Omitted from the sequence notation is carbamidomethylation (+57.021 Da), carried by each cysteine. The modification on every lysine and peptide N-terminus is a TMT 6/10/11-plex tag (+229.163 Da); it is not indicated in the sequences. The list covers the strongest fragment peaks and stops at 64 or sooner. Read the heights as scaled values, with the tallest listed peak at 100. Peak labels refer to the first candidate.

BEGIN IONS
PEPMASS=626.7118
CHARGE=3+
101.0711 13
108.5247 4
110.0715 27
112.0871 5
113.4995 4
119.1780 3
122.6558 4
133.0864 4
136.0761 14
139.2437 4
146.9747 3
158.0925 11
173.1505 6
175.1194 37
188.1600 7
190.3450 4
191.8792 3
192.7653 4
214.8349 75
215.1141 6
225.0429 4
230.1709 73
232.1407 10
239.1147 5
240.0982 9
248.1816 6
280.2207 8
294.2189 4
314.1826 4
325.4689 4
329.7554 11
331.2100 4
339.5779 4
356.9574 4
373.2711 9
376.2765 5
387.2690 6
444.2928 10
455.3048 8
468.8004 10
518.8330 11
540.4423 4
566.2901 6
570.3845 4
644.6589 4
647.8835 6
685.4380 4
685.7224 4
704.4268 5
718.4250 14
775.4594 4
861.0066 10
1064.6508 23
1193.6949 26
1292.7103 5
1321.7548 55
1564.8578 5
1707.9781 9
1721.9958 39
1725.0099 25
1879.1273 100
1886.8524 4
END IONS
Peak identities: y1 +R = 175.1194; y2 +G = 232.1407; y3 +V = 331.2100; y4 +I = 444.2928; y6 +QI = 685.4380; b1^2 +K = 294.2189; b3^2 +VS = 387.2690; b4^2 +Y = 468.8004; b5 +Q = 1064.6508; b6 +E = 1193.6949; b7 +Q = 1321.7548; y1-NH3 = 158.0925; y2-NH3 = 215.1141; y3-NH3 = 314.1826; Q immonium = 101.0711; R-NH3 immonium = 112.0871; Y immonium = 136.0761; tag ion = 230.1709
Matches:
#1 KVSYQEQIIVGR [secure, 99%]
Formula: C79[13C]8H146N20[15N]2O23; Monoisotopic mass: 1877.1140 Da; Precursor mass error: -0.2 ppm; Source protein: Protein PRR14L (PRR14L, Q5THK1); Protein positions: 1528-1539; Stretches of unproven order: V2-S3

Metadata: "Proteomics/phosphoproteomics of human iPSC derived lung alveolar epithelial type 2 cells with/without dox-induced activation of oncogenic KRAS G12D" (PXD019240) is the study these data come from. Source organism: Homo sapiens. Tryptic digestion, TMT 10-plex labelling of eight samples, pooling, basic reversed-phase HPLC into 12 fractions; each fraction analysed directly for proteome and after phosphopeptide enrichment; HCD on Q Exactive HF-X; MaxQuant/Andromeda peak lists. Sample conditions: strain: iPSC line with NKX2-1 GFP and SFTPC tdTomato reporters; material: iPSC-derived alveolar epithelial type 2 cells; genotype: doxycycline-inducible KRAS G12D in AAVS1; extract: whole proteome; tmt mix: doxycycline vs vehicle. The peptides result from digestion with trypsin. Instrument = Q Exactive HF-X. These are deconvoluted peaks, so an ion of higher charge, the precursor included, can appear at its 1+ m/z.